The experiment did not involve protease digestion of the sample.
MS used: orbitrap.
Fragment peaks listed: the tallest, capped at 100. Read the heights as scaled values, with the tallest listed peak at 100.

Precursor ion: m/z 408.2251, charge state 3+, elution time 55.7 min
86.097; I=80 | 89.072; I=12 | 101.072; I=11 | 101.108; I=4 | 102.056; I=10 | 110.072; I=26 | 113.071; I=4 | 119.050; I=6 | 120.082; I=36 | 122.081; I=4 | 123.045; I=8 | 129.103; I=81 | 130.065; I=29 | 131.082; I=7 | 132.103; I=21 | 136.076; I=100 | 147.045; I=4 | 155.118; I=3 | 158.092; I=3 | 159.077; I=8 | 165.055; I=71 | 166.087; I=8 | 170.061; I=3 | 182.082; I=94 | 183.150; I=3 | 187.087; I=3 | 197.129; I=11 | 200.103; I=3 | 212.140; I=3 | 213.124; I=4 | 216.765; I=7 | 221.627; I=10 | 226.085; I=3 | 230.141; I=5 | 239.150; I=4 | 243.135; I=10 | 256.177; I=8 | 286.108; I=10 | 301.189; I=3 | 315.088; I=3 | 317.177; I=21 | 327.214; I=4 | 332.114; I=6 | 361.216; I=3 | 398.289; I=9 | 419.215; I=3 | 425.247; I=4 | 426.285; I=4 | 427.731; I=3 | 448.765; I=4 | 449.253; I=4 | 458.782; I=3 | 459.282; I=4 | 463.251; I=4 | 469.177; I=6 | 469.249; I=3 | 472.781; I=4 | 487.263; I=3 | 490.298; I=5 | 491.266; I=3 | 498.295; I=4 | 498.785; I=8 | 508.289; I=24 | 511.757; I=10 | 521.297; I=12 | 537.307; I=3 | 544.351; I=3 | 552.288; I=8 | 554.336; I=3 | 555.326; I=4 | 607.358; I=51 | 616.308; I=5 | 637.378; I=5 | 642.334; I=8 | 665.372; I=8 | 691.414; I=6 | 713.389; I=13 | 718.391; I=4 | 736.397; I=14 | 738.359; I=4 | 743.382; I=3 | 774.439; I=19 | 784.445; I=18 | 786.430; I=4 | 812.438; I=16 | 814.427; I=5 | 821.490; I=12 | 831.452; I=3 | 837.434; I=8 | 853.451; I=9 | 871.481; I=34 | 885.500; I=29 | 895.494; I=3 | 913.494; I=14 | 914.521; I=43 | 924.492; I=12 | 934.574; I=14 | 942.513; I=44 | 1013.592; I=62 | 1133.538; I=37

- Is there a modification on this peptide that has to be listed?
  No, none to report.

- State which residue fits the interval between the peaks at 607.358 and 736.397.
  Gap 129.039: glutamate (E), residue mass 129.043.

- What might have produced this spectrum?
  KTAWEVRAVY
How sure: 99%

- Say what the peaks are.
  101.108: a1, 102.056: E immonium, 136.076: Y immonium, 182.082: y1, 212.140: b2-18, 213.124: b2-17, 301.189: b3, 327.214: int(VRA), 426.285: int(VRAV), 427.731: b7-17(2+), 463.251: b8-17(2+), 469.249: b4-18, 487.263: b4, 491.266: y4-17, 508.289: y4, 521.297: b9(2+), 607.358: y5, 616.308: b5, 718.391: y6-18, 736.397: y6, 871.481: b7, 914.521: a8, 924.492: b8-18, 942.513: b8

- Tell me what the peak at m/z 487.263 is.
  The ion observed at m/z 487.263 is b4. It represents the first 4 residues (KTAW), charge 1+.